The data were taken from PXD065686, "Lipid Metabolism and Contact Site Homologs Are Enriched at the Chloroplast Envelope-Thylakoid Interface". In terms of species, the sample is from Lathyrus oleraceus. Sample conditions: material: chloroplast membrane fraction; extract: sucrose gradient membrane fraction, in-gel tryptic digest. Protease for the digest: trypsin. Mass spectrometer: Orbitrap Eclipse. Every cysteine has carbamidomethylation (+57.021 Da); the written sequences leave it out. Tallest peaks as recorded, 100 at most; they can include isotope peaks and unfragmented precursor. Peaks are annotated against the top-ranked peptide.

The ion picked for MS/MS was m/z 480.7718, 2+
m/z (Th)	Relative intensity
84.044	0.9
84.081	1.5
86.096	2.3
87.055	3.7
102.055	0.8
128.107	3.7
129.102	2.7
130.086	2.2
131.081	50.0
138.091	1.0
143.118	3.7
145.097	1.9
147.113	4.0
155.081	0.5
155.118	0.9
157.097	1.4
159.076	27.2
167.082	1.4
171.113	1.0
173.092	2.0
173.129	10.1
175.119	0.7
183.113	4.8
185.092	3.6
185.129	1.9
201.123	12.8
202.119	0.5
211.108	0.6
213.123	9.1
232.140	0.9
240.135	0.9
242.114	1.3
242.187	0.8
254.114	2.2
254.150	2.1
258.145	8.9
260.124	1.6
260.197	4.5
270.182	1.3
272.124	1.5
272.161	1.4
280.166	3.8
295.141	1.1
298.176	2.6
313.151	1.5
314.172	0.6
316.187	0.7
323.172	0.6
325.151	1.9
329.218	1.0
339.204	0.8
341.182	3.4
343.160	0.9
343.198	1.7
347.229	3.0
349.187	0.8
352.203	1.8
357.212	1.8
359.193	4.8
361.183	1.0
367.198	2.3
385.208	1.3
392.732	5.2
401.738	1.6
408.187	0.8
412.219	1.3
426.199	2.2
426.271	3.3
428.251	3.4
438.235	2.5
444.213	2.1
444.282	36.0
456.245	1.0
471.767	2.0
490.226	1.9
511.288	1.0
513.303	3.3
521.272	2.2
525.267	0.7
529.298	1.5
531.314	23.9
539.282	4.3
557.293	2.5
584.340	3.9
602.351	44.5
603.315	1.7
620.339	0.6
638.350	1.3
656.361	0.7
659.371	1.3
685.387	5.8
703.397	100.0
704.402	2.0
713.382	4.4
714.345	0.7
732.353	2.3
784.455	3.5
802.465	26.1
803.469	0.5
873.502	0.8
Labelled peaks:
ion	m/z
y1	147.11
y2	260.20
y3	347.23
y4	444.28
y5	531.31
y6	602.35
y7	703.40
y7(2+)	352.20
y8	802.47
y8(2+)	401.74
y9	873.50
b2	159.08
b3	258.15
b4	359.19
y1-18	129.10
y1-17	130.09
y2-18	242.19
y3-18	329.22
y4-18	426.27
y5-18	513.30
y6-18	584.34
y7-18	685.39
y7-18(2+)	343.20
y8-18	784.46
y8-18(2+)	392.73
y9-18(2+)	428.25
b3-18	240.14
b4-18	341.18
b5-18	412.22
a2	131.08
precursor-18(2+)	471.77
int(AV-28)	143.12
int(TA-28)	145.10
int(TA-18)	155.08
int(SP-28)	157.10
int(SP-18)	167.08
int(AV)	171.11
int(TA)	173.09
int(VT-28)	173.13
int(VT-18)	183.11
int(SP)	185.09
int(VT)	201.12
int(TAS-18)	242.11
int(SPS-18)	254.11
int(AVT-18)	254.15
int(TAS)	260.12
int(SPS)	272.12
int(AVT)	272.16
int(PSI-18)	280.17
int(PSI)	298.18
int(ASPS)	343.16
int(SPSI)	385.21
imm K-17	84.08
imm L/I	86.10
y7 isotope	704.40
y8 isotope	803.47
Candidate sequences:
  SAVTASPSIK	99%
Modified residues: none; Chemical formula: C41H73N11O15; Share of listed intensity explained: 86%; Cleavages seen: 9 of 9; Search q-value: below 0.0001; Protein: Uncharacterized protein (KIW84_055685, A0A9D4WZ95); Position in protein: 69-78; Precursor neutral mass: 959.529 Da; Order taken from the database: none